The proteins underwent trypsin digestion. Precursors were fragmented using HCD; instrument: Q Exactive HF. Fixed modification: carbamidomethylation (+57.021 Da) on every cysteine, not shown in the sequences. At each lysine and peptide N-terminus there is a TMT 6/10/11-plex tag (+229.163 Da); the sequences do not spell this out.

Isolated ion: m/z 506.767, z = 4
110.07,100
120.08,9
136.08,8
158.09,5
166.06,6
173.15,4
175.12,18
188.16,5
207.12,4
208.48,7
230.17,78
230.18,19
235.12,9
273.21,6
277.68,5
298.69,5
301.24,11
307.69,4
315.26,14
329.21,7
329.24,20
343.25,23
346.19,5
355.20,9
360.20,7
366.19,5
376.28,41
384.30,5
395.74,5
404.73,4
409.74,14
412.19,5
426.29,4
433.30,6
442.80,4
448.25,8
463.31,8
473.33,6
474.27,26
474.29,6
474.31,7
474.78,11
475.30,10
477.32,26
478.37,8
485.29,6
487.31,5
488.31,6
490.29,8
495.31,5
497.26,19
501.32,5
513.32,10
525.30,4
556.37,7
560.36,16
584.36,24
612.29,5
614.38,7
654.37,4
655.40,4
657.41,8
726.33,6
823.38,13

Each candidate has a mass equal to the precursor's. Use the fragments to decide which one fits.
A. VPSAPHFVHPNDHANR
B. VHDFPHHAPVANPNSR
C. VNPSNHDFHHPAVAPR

Answer: A
The number of matched b and y ions is 12 for A, 2 for B and 4 for C.

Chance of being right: 99%
Peak identities:
y1 175.12
y3 360.20
y4 497.26
y5 612.29
y6 726.33
y7 823.38
y7(2+) 412.19
b1 329.24
b2 426.29
b3 513.32
b4 584.36
b6(2+) 409.74
y1-NH3 158.09
b3-H2O 495.31
b7-H2O(2+) 474.27
a1 301.24
a4 556.37
immonium H 110.07
immonium F 120.08
tag ion 230.17